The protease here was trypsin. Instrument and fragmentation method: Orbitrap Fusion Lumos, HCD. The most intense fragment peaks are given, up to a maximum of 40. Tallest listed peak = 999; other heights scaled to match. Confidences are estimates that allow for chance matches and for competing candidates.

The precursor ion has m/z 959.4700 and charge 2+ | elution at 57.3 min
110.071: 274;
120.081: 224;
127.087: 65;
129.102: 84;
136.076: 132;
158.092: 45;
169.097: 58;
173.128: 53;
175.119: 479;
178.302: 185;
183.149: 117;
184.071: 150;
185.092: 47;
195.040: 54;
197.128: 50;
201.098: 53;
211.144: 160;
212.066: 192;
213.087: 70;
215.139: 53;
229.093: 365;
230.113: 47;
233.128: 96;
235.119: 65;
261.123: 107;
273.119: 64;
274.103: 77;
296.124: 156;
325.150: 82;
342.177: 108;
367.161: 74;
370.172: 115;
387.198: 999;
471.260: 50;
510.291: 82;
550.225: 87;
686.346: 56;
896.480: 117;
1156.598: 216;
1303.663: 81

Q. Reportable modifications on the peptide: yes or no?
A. No, nothing to report.

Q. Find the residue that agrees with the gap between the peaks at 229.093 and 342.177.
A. The spacing comes out at 113.084. That corresponds to leucine or isoleucine (L/I), residue mass 113.084.

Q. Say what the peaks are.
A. {"175.119": "y1+", "387.198": "y3+", "686.346": "y6+", "896.480": "y8+", "1156.598": "y10+", "1303.663": "y11+", "229.093": "b2+", "342.177": "b3+", "158.092": "y1-NH3+", "273.119": "y2-NH3+", "370.172": "y3-NH3+", "212.066": "b2-NH3+", "325.150": "b3-NH3+", "201.098": "a2+", "183.149": "int PI-CO", "185.092": "int DP-CO", "197.128": "int LT-H2O", "211.144": "int PI", "213.087": "int DP", "215.139": "int LT", "233.128": "int PY-CO", "261.123": "int PY", "274.103": "int TGD", "471.260": "int PYPI", "510.291": "int PIIAD", "120.081": "imm. F", "136.076": "imm. Y"}

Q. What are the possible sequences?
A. NNLTGDFPYPIIADPDR
Confidence: almost certain
Not ruled out: none in contention